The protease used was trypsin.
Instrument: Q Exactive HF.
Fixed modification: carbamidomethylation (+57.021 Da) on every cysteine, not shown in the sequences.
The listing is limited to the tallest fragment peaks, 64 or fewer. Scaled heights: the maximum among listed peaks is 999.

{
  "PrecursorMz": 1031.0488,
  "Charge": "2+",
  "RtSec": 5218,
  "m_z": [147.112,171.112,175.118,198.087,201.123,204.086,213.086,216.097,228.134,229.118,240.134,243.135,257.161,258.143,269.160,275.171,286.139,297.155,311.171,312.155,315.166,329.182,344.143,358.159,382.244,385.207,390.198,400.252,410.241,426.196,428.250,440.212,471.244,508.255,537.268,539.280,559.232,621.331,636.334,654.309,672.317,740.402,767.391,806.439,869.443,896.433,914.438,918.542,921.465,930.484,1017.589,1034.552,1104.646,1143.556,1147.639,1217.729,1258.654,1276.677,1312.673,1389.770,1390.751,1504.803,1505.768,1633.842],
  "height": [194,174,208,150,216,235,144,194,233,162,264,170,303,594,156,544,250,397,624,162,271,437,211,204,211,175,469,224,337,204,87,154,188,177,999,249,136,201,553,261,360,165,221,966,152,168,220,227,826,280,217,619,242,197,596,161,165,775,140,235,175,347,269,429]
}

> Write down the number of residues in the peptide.
Its length is 19 residues.

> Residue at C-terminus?
K (lysine).

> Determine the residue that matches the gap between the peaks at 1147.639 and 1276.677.
A residue mass of 129.043, that of glutamate (E), matches the observed gap of 129.038.

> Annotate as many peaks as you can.
  537.268 y4
  806.439 y7
  921.465 y8
  1276.677 y11
  311.171 b4-H2O
  1034.552 y9
  1147.639 y10
  258.143 y2-NH3
  636.334 y5
  275.171 y2
  390.198 y3
  329.182 b4
  1633.842 y14
  672.317 b7
  1504.803 y13
  410.241 b5-H2O
  257.161 y2-H2O
  315.166 internal GGTV
  654.309 b7-H2O
  286.139 internal IDG
  539.280 b6-H2O
  1389.770 y12
  228.134 b3
  400.252 a5
  767.391 b8-H2O
  914.438 b9
  201.123 internal TV
  344.143 internal VED
  358.159 internal EDI
  147.112 y1
  216.097 internal GGT
  471.244 internal DIEL
  385.207 internal DGLV
  171.112 b2
  243.135 internal IE
  896.433 b9-H2O
  1258.654 y11-H2O
  229.118 internal VE
  198.087 internal GGT-H2O
  1312.673 b13
  428.250 b5

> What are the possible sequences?
LGGTVEDIELIDGLVFDQK (confidence 90%)